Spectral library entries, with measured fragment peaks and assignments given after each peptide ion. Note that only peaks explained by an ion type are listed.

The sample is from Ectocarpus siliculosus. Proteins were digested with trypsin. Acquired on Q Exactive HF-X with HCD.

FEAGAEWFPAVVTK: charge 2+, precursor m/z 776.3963
	120.081 (100) [imm. F]
	129.102 (46) [y(1)-H2O+]
	130.087 (8) [y(1)-NH3+]
	147.113 (15) [y(1)+]
	159.092 (12) [imm. W]
	200.103 (8) [int. AGA]
	248.161 (8) [y(2)+]
	249.124 (32) [a(2)+]
	258.109 (9) [int. EAG]
	268.166 (12) [int. PAV]
	277.118 (37) [b(2)+]
	329.147 (7) [int. EAGA]
	347.230 (10) [y(3)+]
	348.155 (7) [b(3)+]
	614.391 (36) [y(6)+]
	761.460 (18) [y(7)+]
	947.537 (15) [y(8)+]
	1076.584 (14) [y(9)+]
	1204.628 (8) [y(11)+]
	1275.664 (9) [y(12)+]
Posterior probability: 99%

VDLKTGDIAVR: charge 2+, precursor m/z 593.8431
	84.081 (31) [imm. K-NH3]
	86.097 (60) [imm. L/I]
	158.093 (3) [y(1)-NH3+]
	175.119 (20) [y(1)+]
	187.109 (6) [a(2)+]
	215.105 (20) [b(2)+]
	300.192 (2) [a(3)+]
	328.192 (5) [b(3)+]
	345.226 (4) [y(3)+]
	421.249 (3) [y(8)-H2O++]
	421.745 (4) [y(8)-NH3++]
	430.254 (30) [y(8)++]
	438.274 (2) [b(4)-H2O+]
	458.309 (25) [y(4)+]
	477.790 (13) [y(9)-H2O++]
	486.796 (31) [y(9)++]
	535.801 (3) [y(10)-NH3++]
	544.309 (16) [y(10)++]
	557.332 (4) [b(5)+]
	573.338 (4) [y(5)+]
	584.840 (9) [precursor-H2O++]
	630.359 (34) [y(6)+]
	713.394 (7) [y(7)-H2O+]
	729.376 (2) [b(7)+]
	731.404 (100) [y(7)+]
	859.501 (26) [y(8)+]
	972.585 (6) [y(9)+]
Posterior probability: 99%